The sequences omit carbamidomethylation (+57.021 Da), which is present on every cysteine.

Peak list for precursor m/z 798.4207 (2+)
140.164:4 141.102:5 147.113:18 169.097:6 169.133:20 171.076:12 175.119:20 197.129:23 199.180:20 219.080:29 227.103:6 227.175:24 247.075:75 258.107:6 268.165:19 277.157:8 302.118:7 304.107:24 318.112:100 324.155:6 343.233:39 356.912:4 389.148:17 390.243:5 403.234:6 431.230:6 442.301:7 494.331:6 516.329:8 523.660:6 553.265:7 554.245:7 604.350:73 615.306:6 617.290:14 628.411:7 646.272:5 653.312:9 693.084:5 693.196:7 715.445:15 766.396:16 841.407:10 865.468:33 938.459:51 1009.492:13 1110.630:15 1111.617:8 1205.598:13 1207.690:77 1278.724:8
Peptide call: DMAAPPETEVIVPVK
Conf.: 99%
Close rivals: nothing close
Mods: none
Calculated monoisotopic mass: 1594.8276 Da
Precursor error: -0.5 ppm
Matched intensity: 58%
Observed mass: 1594.827 Da
Order not fixed by the main ion series: D1-M2, P6-I11, P13-V14
Peaks accounted for:
m/z 147.113: y1
m/z 343.233: y3
m/z 442.301: y4
m/z 1110.630: y10
m/z 1207.690: y11
m/z 604.350: y11²⁺
m/z 1278.724: y12
m/z 247.075: b2
m/z 318.112: b3
m/z 389.148: b4
m/z 219.080: a2
m/z 141.102: internal AP-CO
m/z 169.097: internal AP
m/z 169.133: internal VP-CO
m/z 197.129: internal VP
m/z 227.103: internal PE
m/z 324.155: internal PPE
m/z 554.245: internal PPETE
m/z 653.312: internal PPETEV

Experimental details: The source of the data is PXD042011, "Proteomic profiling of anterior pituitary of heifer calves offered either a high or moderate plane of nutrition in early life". Sample origin: Bos taurus. Sample details: material: anterior pituitary; time: 21 weeks of age. Protease used: trypsin. Acquired on Q Exactive HF with HCD.